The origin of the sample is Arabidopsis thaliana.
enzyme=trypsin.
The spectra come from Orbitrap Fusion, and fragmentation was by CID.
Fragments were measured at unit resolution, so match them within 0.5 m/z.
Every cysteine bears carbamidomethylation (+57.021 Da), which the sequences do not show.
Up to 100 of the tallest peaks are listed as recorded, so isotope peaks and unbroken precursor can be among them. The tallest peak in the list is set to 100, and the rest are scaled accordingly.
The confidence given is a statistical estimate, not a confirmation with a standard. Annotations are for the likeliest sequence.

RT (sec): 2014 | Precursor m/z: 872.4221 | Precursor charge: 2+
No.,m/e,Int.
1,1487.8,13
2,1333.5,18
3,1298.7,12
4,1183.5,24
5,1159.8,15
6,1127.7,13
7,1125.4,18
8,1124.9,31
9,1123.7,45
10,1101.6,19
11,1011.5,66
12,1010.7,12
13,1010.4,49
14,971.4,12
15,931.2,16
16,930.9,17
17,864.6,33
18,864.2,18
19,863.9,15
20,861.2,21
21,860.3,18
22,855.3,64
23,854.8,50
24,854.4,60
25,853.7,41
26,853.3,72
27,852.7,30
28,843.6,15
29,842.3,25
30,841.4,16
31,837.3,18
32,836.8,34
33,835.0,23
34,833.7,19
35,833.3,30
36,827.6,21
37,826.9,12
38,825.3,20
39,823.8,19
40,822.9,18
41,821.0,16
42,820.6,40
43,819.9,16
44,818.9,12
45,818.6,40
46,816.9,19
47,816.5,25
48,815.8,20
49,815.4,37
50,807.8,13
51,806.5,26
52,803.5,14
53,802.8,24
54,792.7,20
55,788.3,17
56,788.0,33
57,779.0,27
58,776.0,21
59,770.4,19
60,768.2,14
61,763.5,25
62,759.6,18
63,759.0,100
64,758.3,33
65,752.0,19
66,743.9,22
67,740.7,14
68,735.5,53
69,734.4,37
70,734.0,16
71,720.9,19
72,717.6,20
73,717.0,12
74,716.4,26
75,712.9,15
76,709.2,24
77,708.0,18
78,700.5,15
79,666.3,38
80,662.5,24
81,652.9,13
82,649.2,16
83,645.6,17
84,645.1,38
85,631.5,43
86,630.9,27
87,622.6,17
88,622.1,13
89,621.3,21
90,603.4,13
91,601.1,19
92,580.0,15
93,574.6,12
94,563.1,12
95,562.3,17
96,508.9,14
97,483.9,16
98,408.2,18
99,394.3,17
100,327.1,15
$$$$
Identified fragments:
mz,ion
603.4,b6-H2O
621.3,b6
630.9,y10++
666.3,y11++
734.4,b7
803.5,b8-H2O
1010.4,y8
1123.7,y9
1183.5,b11
Putative IDs:
1. GILEAHLSSCDEKER	99%
Modified residues: only the fixed ones
Monoisotopic mass: 1742.8257 Da
Error: +2.2 ppm
Bond coverage: 5 of 14
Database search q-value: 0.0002
Measured neutral mass: 1742.830 Da
Stretches of unproven order: G1-E4, S8-D11, E12-R15